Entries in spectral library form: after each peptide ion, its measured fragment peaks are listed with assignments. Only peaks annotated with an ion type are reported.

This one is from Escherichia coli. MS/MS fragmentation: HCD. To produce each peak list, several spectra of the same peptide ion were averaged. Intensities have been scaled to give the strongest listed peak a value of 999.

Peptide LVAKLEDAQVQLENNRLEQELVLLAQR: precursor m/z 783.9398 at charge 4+
227.1771 [107] [internal-LL]
286.1509 [66] [y2-NH3]
303.1792 [121] [y2]
374.2164 [503] [y3]
484.7770 [197] [b9++]
487.3019 [656] [y4]
525.3789 [67] [b5]
534.3096 [92] [b10++]
598.3410 [93] [b11++]
600.3865 [893] [y5]
654.4216 [93] [b6]
699.4554 [644] [y6]
769.4465 [164] [b7]
774.4109 [108] [b20+++]
812.5408 [227] [y7]
840.4822 [249] [b8]
841.4731 [178] [b8 isotope]
848.4829 [253] [y14++]
904.4933 [123] [y15-NH3++]
913.0044 [550] [y15++]
941.5814 [126] [y8]
951.5229 [104] [b9-NH3]
968.5461 [645] [b9]
969.5485 [999] [y16++]
1024.5677 [155] [y17-H2O++]
1025.0656 [295] [y17-NH3++]
1032.5637 [164] [b18++]
1033.5756 [664] [y17++]
1067.6147 [192] [b10]
1083.1107 [233] [y18++]
1152.6041 [105] [b20-NH3++]
1161.1202 [330] [b20++]
1195.6742 [109] [b11]
1217.6613 [125] [b21++]
Confidence in the match: 0.99